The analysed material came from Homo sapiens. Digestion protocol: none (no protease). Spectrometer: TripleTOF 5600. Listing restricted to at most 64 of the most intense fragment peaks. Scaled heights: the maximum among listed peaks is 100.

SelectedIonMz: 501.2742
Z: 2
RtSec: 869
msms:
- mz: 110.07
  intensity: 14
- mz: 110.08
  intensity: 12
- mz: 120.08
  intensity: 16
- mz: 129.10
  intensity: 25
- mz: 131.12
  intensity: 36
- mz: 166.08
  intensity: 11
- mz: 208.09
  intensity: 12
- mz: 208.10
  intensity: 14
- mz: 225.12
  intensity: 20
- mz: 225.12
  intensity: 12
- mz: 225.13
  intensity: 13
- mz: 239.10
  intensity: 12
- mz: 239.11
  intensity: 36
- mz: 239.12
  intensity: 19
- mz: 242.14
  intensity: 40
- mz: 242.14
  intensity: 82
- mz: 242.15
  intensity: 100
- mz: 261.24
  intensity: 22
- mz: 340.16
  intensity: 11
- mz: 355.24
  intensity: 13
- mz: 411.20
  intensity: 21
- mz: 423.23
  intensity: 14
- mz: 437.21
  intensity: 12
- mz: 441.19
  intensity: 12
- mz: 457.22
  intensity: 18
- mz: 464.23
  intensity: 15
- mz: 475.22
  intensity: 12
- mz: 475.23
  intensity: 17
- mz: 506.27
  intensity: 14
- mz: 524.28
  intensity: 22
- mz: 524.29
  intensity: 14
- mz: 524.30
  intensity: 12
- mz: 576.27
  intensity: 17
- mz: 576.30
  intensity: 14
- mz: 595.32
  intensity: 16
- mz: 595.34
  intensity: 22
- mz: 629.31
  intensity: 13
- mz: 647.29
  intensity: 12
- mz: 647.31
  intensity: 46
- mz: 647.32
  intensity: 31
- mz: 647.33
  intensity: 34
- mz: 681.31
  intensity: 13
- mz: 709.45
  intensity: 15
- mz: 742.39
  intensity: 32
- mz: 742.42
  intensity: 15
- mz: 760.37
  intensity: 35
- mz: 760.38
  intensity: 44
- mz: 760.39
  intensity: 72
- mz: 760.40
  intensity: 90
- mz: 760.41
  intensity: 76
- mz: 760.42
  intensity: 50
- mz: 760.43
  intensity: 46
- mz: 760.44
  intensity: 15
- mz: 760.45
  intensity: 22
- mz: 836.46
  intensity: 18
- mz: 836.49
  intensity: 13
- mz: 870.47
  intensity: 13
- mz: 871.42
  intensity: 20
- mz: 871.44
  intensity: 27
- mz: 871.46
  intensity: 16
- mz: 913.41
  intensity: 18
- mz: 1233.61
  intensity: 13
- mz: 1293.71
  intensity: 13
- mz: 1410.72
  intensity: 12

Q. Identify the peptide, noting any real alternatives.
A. LQIATHTAF, very high

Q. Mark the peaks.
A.
| m/z | ion |
|---|---|
| 166.08 | y1 |
| 475.23 | y4 |
| 576.27 | y5 |
| 647.31 | y6 |
| 760.40 | y7 |
| 242.15 | b2 |
| 355.24 | b3 |
| 836.46 | b8 |
| 457.22 | y4-18 |
| 629.31 | y6-18 |
| 742.39 | y7-18 |
| 870.47 | y8-18 |
| 871.44 | y8-17 |
| 225.12 | b2-17 |
| 647.33 | b6-17 |
| 340.16 | internal THT |
| 411.20 | internal ATHT |
| 423.23 | internal IATH |
| 110.07 | H immonium |
| 120.08 | F immonium |

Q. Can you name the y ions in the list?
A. y1, y4, y5, y6 and y7.

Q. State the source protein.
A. Lamina-associated polypeptide 2, isoform alpha (TMPO, P42166), residues 580 to 588.